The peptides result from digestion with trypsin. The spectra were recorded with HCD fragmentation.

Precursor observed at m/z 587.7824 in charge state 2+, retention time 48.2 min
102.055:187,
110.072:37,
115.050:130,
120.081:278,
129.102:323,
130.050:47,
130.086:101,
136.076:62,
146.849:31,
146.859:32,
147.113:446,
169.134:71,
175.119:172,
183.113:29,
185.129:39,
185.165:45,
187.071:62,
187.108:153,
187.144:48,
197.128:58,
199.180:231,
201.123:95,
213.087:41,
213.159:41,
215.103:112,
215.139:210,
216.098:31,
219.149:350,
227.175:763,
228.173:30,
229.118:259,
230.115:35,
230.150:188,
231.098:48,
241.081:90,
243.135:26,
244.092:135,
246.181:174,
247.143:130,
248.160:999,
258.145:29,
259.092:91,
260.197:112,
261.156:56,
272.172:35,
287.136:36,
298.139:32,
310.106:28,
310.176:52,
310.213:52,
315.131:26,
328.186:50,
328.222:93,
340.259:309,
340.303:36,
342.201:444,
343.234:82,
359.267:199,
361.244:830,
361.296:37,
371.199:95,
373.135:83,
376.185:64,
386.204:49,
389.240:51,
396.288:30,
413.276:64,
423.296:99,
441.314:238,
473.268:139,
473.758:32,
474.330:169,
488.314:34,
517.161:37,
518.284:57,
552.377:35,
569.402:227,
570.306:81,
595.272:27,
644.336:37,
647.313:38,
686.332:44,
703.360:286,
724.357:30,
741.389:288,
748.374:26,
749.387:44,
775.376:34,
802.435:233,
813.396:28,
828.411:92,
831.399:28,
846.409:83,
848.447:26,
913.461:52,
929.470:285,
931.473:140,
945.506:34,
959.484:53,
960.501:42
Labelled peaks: 147.113 (y1 +K), 260.197 (y2 +L), 389.240 (y3 +E), 518.284 (y4 +E), 703.360 (y6 +NA), 802.435 (y7 +V), 931.473 (y8 +E), 115.050 (b2 +GG), 244.092 (b3 +E), 373.135 (b4 +E), 129.102 (y1-H2O), 130.086 (y1-NH3), 686.332 (y6-NH3), 913.461 (y8-H2O), 216.098 (a3), 102.055 (imm. E)
Plausible peptides:
- GGEEVNAEELK: very high, 99%
PTMs: none
Precursor error: -0.9 ppm
Matched intensity: 19%
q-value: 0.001
Peptide ends: one end was not made by the enzyme
Residues whose order the peaks leave open: N6-A7